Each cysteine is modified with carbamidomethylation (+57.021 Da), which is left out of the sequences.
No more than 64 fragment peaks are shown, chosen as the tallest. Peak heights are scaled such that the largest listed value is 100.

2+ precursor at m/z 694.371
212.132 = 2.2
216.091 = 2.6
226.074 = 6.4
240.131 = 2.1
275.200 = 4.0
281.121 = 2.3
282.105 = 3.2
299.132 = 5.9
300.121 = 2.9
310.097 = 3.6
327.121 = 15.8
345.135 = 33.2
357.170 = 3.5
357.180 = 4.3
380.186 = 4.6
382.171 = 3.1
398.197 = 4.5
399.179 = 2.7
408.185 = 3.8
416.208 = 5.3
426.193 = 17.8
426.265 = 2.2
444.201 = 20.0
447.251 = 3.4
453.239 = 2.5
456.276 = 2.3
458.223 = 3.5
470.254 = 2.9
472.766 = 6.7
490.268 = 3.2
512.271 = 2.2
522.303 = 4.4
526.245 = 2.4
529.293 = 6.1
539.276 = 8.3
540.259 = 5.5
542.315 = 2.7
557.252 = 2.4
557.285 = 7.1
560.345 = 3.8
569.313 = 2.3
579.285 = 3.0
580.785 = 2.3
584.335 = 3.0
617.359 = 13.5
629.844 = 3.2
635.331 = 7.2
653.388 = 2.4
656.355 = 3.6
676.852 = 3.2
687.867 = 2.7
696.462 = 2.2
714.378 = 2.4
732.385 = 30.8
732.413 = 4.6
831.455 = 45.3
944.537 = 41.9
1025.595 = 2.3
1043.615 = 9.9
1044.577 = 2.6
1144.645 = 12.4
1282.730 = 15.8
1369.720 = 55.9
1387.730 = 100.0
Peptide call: ENTVIVDGLGDKK
P(correct): 99%
Close rivals: none close
PTMs: none | Molecular formula: C59H102N16O22 | Theoretical neutral mass: 1386.7355 Da | Intensity explained: 68% | Cleavages seen: 10 of 12
Peaks accounted for:
275.200	y2+
327.121	b3-H2O+
345.135	b3+
416.208	a4+
426.193	b4-H2O+
444.201	b4+
447.251	y4+
472.766	y9++
522.303	y10++
529.293	a5+
539.276	b5-H2O+
540.259	b5-NH3+
542.315	y5-H2O+
557.285	b5+
560.345	y5+
617.359	y6+
629.844	y12++
656.355	b6+
714.378	y7-H2O+
732.385	y7+
831.455	y8+
944.537	y9+
1025.595	y10-H2O+
1043.615	y10+
1144.645	y11+
1387.730	precursor+

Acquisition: Digestion enzyme: trypsin.